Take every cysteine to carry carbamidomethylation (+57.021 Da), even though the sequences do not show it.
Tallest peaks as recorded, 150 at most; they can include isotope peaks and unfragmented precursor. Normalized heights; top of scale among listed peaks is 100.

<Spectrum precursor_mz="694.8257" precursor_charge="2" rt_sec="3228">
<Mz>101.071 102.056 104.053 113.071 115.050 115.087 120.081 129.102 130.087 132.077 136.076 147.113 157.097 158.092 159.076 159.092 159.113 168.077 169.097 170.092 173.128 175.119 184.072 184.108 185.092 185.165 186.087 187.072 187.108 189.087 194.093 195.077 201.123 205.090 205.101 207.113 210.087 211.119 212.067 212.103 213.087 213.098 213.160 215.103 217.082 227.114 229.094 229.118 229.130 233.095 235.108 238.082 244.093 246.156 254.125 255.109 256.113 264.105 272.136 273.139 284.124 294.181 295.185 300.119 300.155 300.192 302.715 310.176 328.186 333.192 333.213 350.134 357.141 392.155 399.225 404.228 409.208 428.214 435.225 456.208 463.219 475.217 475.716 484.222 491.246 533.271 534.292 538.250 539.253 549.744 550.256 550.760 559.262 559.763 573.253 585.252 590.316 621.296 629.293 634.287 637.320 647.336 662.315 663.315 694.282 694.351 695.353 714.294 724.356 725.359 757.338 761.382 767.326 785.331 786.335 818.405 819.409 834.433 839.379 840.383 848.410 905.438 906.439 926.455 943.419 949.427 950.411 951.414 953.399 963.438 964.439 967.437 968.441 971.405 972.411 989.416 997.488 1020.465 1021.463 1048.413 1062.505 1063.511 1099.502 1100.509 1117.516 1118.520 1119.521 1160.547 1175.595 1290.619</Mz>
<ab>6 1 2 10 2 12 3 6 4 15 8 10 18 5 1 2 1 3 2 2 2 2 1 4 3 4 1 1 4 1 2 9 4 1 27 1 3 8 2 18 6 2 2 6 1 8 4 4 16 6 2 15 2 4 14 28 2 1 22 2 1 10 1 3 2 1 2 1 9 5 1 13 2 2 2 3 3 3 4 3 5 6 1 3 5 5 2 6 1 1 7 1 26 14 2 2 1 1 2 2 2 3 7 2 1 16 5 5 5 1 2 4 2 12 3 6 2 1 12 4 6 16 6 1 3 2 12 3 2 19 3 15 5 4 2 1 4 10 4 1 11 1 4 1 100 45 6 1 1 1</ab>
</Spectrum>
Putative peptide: NR[Deamidated]PDSGVEEAWK
Assignment confidence: 90%
Other candidates: N[Deamidated]RPDSGVEEAWK - 10%
These differ only in where the modification sits.
Formula: C59H89N17O22; Calculated monoisotopic mass: 1387.6368 Da; Error: +0.0 ppm; Share of listed intensity explained: 42%; Bond coverage: 10 of 11; Protein: Periplakin (PPL, O60437); Location: 883-894; Species: Homo sapiens; Observed mass: 1387.637 Da; Order taken from the database: N1-R2
Ion assignments (top candidate):
102.056 → E immonium
129.102 → y1-18
130.087 → y1-17
147.113 → y1
159.092 → W immonium
254.125 → b2-18
255.109 → b2-17
256.113 → b2-17 M+1
272.136 → b2
273.139 → b2 M+1
300.119 → int(PDS)
333.192 → y2
357.141 → int(PDSG)
404.228 → y3
456.208 → int(PDSGV)
533.271 → y4
550.256 → y10-18^2
550.760 → y10-18^2 M+1
559.262 → y10^2
559.763 → y10^2 M+1
585.252 → int(PDSGVE)
629.293 → y11-17^2
662.315 → y5
663.315 → y5 M+1
761.382 → y6
818.405 → y7
819.409 → y7 M+1
905.438 → y8
906.439 → y8 M+1
1020.465 → y9
1021.463 → y9 M+1
1099.502 → y10-18
1100.509 → y10-18 M+1
1117.516 → y10
1118.520 → y10 M+1
1119.521 → y10 M+2

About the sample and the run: The biological material was derived from Homo sapiens. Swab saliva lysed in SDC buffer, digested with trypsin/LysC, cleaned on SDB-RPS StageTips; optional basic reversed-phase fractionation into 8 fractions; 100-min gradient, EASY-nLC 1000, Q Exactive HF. Sample conditions: material: saliva; clinical group: healthy; fraction: 6. The sample was digested using trypsin. The fragmentation method was HCD.